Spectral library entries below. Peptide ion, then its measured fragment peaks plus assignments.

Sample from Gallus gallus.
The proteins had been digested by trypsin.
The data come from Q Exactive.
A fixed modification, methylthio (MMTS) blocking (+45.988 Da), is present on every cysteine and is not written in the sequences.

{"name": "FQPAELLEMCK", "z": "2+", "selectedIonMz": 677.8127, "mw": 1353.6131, "data": {"101.07": [5, "immonium Q"], "102.06": [4, "immonium E"], "104.05": [3, "immonium M"], "110.07": 9, "116.07": 2, "120.08": [100, "immonium F"], "122.00": 2, "127.09": 2, "130.08": 5, "136.08": 7, "141.10": [7, "internal PA-CO"], "147.11": [9, "y1"], "157.09": 3, "159.09": 7, "165.10": 47, "169.10": [9, "internal PA"], "171.11": 3, "173.13": 2, "175.12": 6, "183.12": 5, "187.12": 4, "197.13": 2, "200.14": 13, "204.85": 1, "215.14": 11, "231.11": 2, "235.11": 2, "248.14": [2, "a2"], "251.15": 2, "259.11": [13, "b2-NH3"], "276.13": [14, "b2"], "279.10": 2, "286.18": 2, "296.11": [4, "y2"], "298.14": [13, "internal PAE"], "313.19": 2, "356.19": 3, "411.22": [12, "internal PAEL"], "427.15": [4, "y3"], "540.25": [10, "y9^2+"], "556.22": 7, "653.35": [8, "internal PAELLE"], "669.28": [9, "y5"], "782.36": [7, "y6"], "911.40": [9, "y7"], "998.66": 4, "1079.49": [39, "y9"], "1111.58": 4}}
Probability correct: 0.99

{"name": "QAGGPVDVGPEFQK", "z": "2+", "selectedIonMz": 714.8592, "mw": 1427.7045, "data": {"101.07": [20, "a1"], "110.07": 10, "120.08": [32, "immonium F"], "127.08": 9, "129.08": 57, "130.08": 20, "132.08": 21, "136.08": 11, "147.11": [26, "y1"], "155.08": 27, "159.09": 17, "169.13": 35, "172.11": [26, "a2"], "175.12": 19, "183.09": 21, "185.12": 10, "187.09": 25, "197.13": 10, "200.11": 25, "201.12": 10, "213.14": 9, "215.13": 8, "217.11": 9, "221.08": 9, "230.10": 9, "235.11": 9, "240.11": 14, "242.15": 11, "245.10": 13, "249.10": 17, "258.14": [10, "y2-NH3"], "260.15": 100, "263.10": 28, "275.17": 10, "284.13": 12, "288.14": 62, "297.12": [14, "b4-NH3"], "312.16": [17, "internal PVD"], "355.17": 8, "392.15": 25, "394.17": [10, "b5-NH3"], "413.21": 8, "422.24": [16, "y3"], "465.25": 18, "493.24": [14, "b6-NH3"], "503.29": 8, "607.28": [17, "b7-H2O"], "613.32": 31, "631.34": 14, "648.34": [19, "y5"], "655.31": 18, "705.36": [64, "y6"], "804.43": [30, "y7"], "817.44": 10, "825.40": 48, "914.49": 96, "919.45": [46, "y8"], "939.45": 28, "989.47": [8, "b11-H2O"], "1018.52": [8, "y9"], "1029.52": 13, "1115.58": [17, "y10"], "1143.56": 37, "1229.62": [22, "y12"]}}
Probability correct: 0.99

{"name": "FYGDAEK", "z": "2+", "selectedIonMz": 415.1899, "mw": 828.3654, "data": {"101.08": 3, "103.05": 3, "104.05": 8, "110.07": 13, "120.08": [100, "immonium F"], "129.10": 22, "130.09": [9, "y1-NH3"], "136.08": [53, "immonium Y"], "147.11": [17, "y1"], "156.08": 7, "160.08": 4, "169.07": 1, "171.14": 6, "173.08": 5, "175.12": 8, "181.10": 3, "183.12": 5, "187.09": 2, "201.10": 7, "205.10": 2, "209.10": 7, "211.14": 3, "226.11": 2, "230.15": 2, "240.13": 5, "244.10": 10, "258.14": [8, "y2-H2O"], "276.15": [6, "y2"], "280.14": 2, "283.14": [21, "a2"], "288.20": 2, "301.15": 1, "311.14": 3, "319.14": 2, "324.23": 2, "336.12": [7, "internal YGD"], "345.16": 3, "347.19": [12, "y3"], "373.15": 3, "393.23": 1, "402.25": 3, "407.18": 3, "462.22": [3, "y4"], "470.33": 8, "501.29": 4, "519.24": [26, "y5"], "522.27": 1, "536.20": 2, "545.31": 2, "571.36": 1, "598.43": 3, "612.34": 2, "629.38": 2, "644.37": 2, "682.30": [16, "y6"], "699.48": 4}}
Probability correct: 0.99

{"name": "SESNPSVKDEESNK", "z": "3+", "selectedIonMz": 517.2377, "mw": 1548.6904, "data": {"101.08": 8, "102.06": [18, "immonium E"], "105.07": 4, "110.07": 18, "115.06": 9, "126.06": 27, "129.10": [65, "y1-H2O"], "130.08": 14, "136.08": 5, "144.07": 10, "147.11": [27, "y1"], "153.06": 4, "154.05": 27, "157.08": 20, "159.11": 3, "167.06": 14, "171.08": 34, "175.11": 14, "185.08": 20, "189.09": [97, "a2"], "199.08": 7, "202.08": [21, "internal SN"], "212.10": [3, "internal NP"], "217.08": [58, "b2"], "226.12": 8, "244.13": [11, "y2-NH3"], "258.15": 4, "261.16": [7, "y2"], "266.15": 9, "276.17": 3, "281.08": 3, "286.10": [3, "b3-H2O"], "299.07": 34, "304.11": [3, "b3"], "313.11": 3, "329.18": 6, "331.15": 3, "344.98": 5, "348.19": [11, "y3"], "359.03": 4, "371.19": 4, "378.19": 6, "415.04": 5, "425.20": [6, "y7^2+"], "477.23": [5, "y4"], "497.28": 6, "503.68": 5, "510.27": 8, "523.24": 4, "557.77": [11, "y10-H2O^2+"], "566.78": [100, "y10^2+"], "606.28": [11, "y5"], "623.80": [11, "y11^2+"], "658.31": [4, "y12-H2O^2+"], "667.31": [42, "y12^2+"], "704.28": [4, "y6-NH3"], "721.30": [20, "y6"], "732.34": 5, "849.39": [20, "y7"], "872.40": 4, "948.46": [8, "y8"], "986.44": 6, "1035.49": [8, "y9"], "1132.55": [23, "y10"]}}
Probability correct: 0.99